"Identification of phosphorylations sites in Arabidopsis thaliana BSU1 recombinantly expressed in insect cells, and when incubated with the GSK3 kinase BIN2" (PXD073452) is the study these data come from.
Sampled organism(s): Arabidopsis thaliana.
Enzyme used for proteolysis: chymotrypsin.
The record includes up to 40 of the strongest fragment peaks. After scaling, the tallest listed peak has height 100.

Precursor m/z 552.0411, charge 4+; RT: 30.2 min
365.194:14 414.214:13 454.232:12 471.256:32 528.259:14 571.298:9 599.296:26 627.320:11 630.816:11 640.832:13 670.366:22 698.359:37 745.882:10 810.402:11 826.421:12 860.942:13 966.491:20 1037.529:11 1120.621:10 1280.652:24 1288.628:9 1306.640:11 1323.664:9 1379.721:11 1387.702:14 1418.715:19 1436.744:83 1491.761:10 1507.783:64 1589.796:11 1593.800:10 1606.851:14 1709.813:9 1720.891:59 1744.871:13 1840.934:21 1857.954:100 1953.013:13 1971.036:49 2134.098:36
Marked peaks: 1857.954 y16 | 1436.744 y12 | 1507.783 y13 | 1720.891 y15 | 1971.036 y17 | 698.359 b6 | 2134.098 y18 | 471.256 y4 | 599.296 b5 | 1280.652 y10 | 670.366 a6 | 1840.934 y16-NH3 | 365.194 int. IHN | 1606.851 y14 | 528.259 int. YIHN | 860.942 y15^2 | 414.214 int. YIH | 1953.013 y17-H2O | 640.832 y10^2 | 826.421 b8 | 454.232 y4-NH3 | 1379.721 y11 | 1037.529 b18^2 | 745.882 y13-NH3^2 | 1120.621 y9 | 571.298 a5
Matches:
- AYIHNVAGVC(+57.02)HRDLKPQNL (very strong)
PTMs: carbamidomethylation on C10
Chemical formula: C96H153N31O27S
Calculated mass: 2204.1273 Da
Mass error: +3.6 ppm
Intensity explained: 81%
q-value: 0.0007
Order taken from the database: H11-K15, P16-N18